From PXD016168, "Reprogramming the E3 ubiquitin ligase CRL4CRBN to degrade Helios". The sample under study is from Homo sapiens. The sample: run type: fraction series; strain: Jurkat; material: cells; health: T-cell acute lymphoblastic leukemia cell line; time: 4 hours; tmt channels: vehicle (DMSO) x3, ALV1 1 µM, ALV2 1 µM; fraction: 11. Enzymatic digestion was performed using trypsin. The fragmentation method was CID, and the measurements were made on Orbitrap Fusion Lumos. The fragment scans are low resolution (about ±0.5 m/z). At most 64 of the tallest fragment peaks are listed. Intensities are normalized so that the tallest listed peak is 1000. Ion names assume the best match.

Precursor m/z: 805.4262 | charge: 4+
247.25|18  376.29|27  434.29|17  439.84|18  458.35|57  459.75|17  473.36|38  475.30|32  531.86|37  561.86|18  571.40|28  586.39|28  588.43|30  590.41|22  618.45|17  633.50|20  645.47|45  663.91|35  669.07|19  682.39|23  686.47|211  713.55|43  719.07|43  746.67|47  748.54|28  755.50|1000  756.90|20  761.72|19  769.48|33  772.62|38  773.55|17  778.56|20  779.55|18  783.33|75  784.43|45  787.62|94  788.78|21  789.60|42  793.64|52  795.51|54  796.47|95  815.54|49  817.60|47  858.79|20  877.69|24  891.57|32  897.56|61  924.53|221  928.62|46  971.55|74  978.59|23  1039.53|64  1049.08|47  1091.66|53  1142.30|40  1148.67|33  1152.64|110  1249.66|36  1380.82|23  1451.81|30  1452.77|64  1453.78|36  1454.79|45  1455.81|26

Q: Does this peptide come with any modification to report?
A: Yes, specifically a TMT 6/10/11-plex tag on the N-terminus, oxidation on M9, carbamidomethylation on C11 and a TMT 6/10/11-plex tag on K25.

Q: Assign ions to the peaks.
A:
376.29  y1
458.35  y2-NH3
475.30  y2
571.40  y3-NH3
588.43  y3
645.47  y4
663.91  b9^2
713.55  b10^2
796.47  b19-H2O^3 or b19-NH3^3
815.54  y6
817.60  y14^2
897.56  y15^2
1049.08  y18^2
1142.30  y19^2

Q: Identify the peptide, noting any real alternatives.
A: {"(tmt)-QLHNTLWGM(ox)VC(cam)PAETPEGHAVGLVK(tmt)": 0.99}

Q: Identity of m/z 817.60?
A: Peak m/z 817.60 -> y14^2: the last 14 residues (PAETPEGHAVGLVK), charge 2+.

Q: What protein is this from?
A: DNA-directed RNA polymerase II subunit RPB2 (POLR2B, P30876), residues 500 to 524.

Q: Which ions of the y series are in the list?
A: y1, y2, y3, y4, y6, y14, y15, y18 and y19.

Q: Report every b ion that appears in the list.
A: b9 and b10.